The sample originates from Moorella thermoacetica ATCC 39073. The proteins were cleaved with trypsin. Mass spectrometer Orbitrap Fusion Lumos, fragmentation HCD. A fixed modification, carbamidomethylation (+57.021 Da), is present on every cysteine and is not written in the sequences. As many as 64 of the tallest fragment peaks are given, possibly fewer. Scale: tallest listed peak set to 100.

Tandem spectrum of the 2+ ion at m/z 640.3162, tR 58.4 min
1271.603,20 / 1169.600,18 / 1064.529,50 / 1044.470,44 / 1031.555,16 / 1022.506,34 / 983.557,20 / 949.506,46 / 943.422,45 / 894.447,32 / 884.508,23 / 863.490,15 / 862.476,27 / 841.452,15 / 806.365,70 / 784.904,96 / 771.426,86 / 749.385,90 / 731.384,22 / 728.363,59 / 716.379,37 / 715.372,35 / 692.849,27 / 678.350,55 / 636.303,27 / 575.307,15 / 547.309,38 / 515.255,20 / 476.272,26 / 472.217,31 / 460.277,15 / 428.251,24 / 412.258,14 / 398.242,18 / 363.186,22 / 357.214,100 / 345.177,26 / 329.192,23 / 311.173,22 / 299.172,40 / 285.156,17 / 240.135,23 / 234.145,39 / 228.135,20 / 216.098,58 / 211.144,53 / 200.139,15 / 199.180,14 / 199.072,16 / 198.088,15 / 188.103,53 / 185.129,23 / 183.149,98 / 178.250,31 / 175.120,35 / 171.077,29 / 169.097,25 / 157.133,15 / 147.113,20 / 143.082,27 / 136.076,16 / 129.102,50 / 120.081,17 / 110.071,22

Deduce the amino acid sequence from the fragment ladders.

Precursor m/z = 640.3162, charge = 2+, neutral mass = 1278.618 Da.

In the y series, reading runs from the C-terminus and begins at water plus a proton (19.018):
y1 147.113: +128.095 = K
y2 234.145: +87.032 = S
y3 363.186: +129.041 = E
y4 476.272: +113.086 = L/I
y5 547.309: +71.037 = A
y6 678.350: +131.041 = M
y7 749.385: +71.035 = A
y8 862.476: +113.091 = L/I
y9 949.506: +87.030 = S
y10 1064.529: +115.023 = D
Final y -> MH+: 215.10 = maybe N + T, or Q + S; order not shown

Combined: {215.10}DSLAMALESK. These steps give only the mass of each gap. Read L as L or I.

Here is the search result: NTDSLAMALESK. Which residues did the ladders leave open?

215.10 Da is NT, whose residues add up to 215.091.
The whole peptide comes to 1278.613 Da, against 1278.618 measured.

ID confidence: 99%
Annotation:
mz,ion
147.113,y1
234.145,y2
363.186,y3
476.272,y4
547.309,y5
678.350,y6
749.385,y7
862.476,y8
949.506,y9
1064.529,y10
216.098,b2
129.102,y1-H2O
345.177,y3-H2O
198.088,b2-H2O
199.072,b2-NH3
188.103,a2
Looks chimeric with: AAPIIAINLTHGTGTEADR (3+, m/z 641.01): b2 143.082, y1 175.120, b3 240.135, y8 806.365, y9 943.422, y10 1044.470, y12 1271.603